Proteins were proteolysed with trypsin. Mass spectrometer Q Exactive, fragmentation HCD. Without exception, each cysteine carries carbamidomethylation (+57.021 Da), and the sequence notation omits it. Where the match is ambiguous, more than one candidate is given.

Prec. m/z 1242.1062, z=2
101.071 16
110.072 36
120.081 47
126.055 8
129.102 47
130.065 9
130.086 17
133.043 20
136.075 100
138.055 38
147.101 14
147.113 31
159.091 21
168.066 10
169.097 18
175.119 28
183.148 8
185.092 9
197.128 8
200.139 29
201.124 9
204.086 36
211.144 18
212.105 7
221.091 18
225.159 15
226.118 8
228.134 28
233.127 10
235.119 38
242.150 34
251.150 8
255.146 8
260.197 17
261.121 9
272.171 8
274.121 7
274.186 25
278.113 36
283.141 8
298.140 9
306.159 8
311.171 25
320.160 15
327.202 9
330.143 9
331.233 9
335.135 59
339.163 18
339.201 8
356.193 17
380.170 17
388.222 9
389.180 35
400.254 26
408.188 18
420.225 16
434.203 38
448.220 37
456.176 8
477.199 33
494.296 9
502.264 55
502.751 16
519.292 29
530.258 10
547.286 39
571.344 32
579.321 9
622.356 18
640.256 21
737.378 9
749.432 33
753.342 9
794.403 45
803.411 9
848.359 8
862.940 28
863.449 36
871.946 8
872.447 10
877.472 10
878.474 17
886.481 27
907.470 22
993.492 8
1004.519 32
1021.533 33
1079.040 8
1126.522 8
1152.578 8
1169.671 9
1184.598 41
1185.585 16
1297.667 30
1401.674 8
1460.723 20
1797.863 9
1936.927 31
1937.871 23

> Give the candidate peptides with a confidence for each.
VGYNLPSYEYLYNLGDQYALK - very strong

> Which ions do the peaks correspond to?
y1 (147.113); y2 (260.197); y3 (331.233); y4 (494.296); y5 (622.356); y6 (737.378); y7 (794.403); y9 (1021.533); y10 (1184.598); y11 (1297.667); y12 (1460.723); y16 (1936.927); b3 (320.160); b4 (434.203); b5 (547.286); y1-NH3 (130.086); b5-NH3 (530.258); a2 (129.102); a5 (519.292); int GYN (335.135); int GYNL (448.220); int YEY (456.176); int PSYE (477.199); int PSYEY (640.256); int PSYEYL (753.342); immonium Q (101.071); immonium Y (136.075)

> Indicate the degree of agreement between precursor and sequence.
Expected m/z 1242.1101; deviation -3.1 ppm.